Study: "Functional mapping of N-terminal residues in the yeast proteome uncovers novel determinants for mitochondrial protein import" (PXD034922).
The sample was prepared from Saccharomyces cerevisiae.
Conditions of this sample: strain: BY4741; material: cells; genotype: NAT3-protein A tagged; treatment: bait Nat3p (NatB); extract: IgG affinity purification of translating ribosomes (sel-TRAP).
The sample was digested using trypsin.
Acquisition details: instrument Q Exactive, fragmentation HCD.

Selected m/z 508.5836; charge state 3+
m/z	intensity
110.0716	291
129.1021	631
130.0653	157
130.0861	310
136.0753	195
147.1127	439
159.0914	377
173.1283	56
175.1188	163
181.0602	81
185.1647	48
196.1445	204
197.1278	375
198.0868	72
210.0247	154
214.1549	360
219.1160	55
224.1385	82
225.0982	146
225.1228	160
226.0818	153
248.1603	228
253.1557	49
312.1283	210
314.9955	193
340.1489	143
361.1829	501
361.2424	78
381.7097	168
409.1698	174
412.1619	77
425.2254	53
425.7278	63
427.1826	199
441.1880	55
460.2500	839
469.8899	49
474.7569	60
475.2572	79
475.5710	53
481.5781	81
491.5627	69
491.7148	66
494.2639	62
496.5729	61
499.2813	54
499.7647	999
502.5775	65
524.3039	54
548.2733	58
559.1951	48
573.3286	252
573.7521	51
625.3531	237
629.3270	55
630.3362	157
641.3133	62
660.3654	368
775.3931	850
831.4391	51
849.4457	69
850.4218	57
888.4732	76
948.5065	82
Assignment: QNWM(+15.99)VSHTYLTK
ID confidence: 99%
Chemical formula: C68H102N18O20S | Share of listed intensity explained: 34% | Cleavages seen: 10 of 11 | Residues the ladder does not order: Q1-N2
Fragment assignments: 110.0716 (imm. H); 129.1021 (y1-H2O); 130.0861 (y1-NH3); 136.0753 (imm. Y); 147.1127 (y1); 159.0914 (imm. W); 225.0982 (b2-H2O); 226.0818 (b2-NH3); 248.1603 (y2); 361.2424 (y3); 381.7097 (y6(2+)); 412.1619 (b3-NH3); 425.2254 (y7(2+)); 441.1880 (b7-H2O(2+)); 474.7569 (y8(2+)); 491.7148 (b8-H2O(2+)); 502.5775 (prec-H2O(3+)); 524.3039 (y4); 548.2733 (y9(2+)); 559.1951 (b4-NH3); 625.3531 (y5); 641.3133 (y10(2+)); 831.4391 (y7-H2O); 849.4457 (y7); 948.5065 (y8)